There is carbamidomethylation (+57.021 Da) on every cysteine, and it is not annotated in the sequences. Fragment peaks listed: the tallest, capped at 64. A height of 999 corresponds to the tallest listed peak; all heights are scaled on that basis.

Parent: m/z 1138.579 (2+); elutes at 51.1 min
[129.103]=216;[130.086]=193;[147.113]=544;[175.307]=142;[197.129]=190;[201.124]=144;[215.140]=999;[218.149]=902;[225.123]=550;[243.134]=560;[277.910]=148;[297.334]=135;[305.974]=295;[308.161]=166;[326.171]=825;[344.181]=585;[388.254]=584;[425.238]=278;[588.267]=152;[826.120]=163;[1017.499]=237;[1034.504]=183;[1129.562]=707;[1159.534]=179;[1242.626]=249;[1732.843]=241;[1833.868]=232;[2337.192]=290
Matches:
* [Acetyl]-SITVTQDEGIRPSTTMEGLAK, low
Labelled peaks: y1 at 147.113, y2 at 218.149, y4 at 388.254, y10 at 1034.504, y16 at 1732.843, y17 at 1833.868, y19^2 at 1017.499, b2 at 243.134, b3 at 344.181, b11 at 1242.626, y1-H2O at 129.103, y1-NH3 at 130.086, y2-NH3 at 201.124, b2-H2O at 225.123, b3-H2O at 326.171, b4-H2O at 425.238, a2 at 215.140, prec-H2O^2 at 1129.562

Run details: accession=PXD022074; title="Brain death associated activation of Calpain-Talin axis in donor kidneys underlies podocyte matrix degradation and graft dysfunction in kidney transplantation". The analysed material came from Homo sapiens. Sample conditions: run type: fraction series; material: kidney cortex biopsy, pooled; fraction: gel slice 15. The digesting enzyme was trypsin. The measurements were made on Q Exactive HF.